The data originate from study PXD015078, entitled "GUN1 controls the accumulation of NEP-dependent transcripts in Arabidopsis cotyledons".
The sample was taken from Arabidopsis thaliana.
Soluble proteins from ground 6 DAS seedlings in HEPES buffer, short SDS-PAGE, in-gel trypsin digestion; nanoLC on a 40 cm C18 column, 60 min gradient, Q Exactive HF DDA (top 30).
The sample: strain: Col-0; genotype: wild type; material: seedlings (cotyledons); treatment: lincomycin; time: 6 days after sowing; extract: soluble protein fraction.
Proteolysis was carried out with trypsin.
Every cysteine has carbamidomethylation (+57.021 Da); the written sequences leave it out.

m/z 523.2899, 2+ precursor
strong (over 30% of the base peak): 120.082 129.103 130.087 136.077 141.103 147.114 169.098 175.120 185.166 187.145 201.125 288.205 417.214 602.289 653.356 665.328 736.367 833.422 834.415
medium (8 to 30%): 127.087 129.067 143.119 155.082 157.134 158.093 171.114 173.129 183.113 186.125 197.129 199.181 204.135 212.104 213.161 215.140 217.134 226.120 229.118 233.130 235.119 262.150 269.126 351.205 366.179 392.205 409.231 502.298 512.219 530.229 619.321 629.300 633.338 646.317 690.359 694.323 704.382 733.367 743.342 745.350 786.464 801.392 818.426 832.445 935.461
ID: VIPAGAS(fo)AFGK
Reliability: 85%
Alternative assignments: other, 15%
Mass error: +4.6 ppm; Backbone bonds with an ion: 6 of 10; Protein: Small ribosomal subunit protein uS17x (RPS11C, P42733); Location: 143-153; Species: Arabidopsis thaliana; Observed mass: 1044.565 Da; Residues whose order the peaks leave open: V1-I2, G5-A8
Fragment annotation:
147.114  y1 +K
204.135  y2 +G
351.205  y3 +F
665.328  y7
736.367  y8 +A
833.422  y9 +P
417.214  y9²⁺
213.161  b2 +VI
129.103  y1-H2O
130.087  y1-NH3
186.125  y2-H2O
185.166  a2
226.120  internal-PAG
120.082  imm. F